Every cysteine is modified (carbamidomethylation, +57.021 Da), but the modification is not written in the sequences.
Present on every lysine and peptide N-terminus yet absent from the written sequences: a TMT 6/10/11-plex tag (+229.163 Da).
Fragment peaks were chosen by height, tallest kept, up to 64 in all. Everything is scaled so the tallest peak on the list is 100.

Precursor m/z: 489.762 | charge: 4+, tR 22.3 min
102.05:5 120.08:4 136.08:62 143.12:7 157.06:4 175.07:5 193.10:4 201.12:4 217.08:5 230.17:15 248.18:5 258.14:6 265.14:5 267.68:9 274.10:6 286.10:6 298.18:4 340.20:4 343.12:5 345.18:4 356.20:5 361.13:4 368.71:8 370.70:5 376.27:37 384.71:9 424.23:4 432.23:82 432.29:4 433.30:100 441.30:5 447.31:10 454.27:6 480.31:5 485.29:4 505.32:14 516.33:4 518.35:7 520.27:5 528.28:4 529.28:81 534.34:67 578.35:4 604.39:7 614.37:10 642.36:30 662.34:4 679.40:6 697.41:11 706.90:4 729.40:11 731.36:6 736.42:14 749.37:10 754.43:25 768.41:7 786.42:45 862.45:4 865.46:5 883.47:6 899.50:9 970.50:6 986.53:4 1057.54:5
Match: SDPLSGISSEGYTGK (confidence 99%)
Modifications: only the fixed ones
Elemental formula: C79[13C]8H140N18[15N]2O30
Share of listed intensity explained: 82%
Organism: Chaetomium thermophilum
Stretches of unproven order: S1-D2
Assigned peaks:
  376.27 y1
  433.30 y2
  534.34 y3
  267.68 y3++
  697.41 y4
  754.43 y5
  883.47 y6
  970.50 y7
  1057.54 y8
  432.23 b2
  529.28 b3
  642.36 b4
  729.40 b5
  786.42 b6
  899.50 b7
  986.53 b8
  516.33 y3-H2O
  679.40 y4-H2O
  340.20 y4-H2O++
  736.42 y5-H2O
  368.71 y5-H2O++
  865.46 y6-H2O
  520.27 y8-H2O++
  768.41 b6-H2O
  614.37 a4
  157.06 internal-SS-H2O
  175.07 internal-SS
  201.12 internal-LS
  217.08 internal-SE
  258.14 internal-LSG
  274.10 internal-SEG
  298.18 internal-PLS
  345.18 internal-SGIS
  361.13 internal-SSEG
  102.05 imm(E)
  136.08 imm(Y)
  230.17 intact tag

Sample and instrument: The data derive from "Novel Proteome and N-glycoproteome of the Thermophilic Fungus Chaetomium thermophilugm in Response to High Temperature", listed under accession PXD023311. organism=Thermochaetoides thermophila. Recorded for this sample: strain: CGMCC 3.17990; material: mycelium; medium: CCM medium; time: 3 days growth; temperature: 30, 50 and 55 °C mixed in one TMT set; fraction: 16. Proteins were subjected to digestion with trypsin. The mass spectrometer used was Q Exactive Plus, with HCD as the fragmentation method.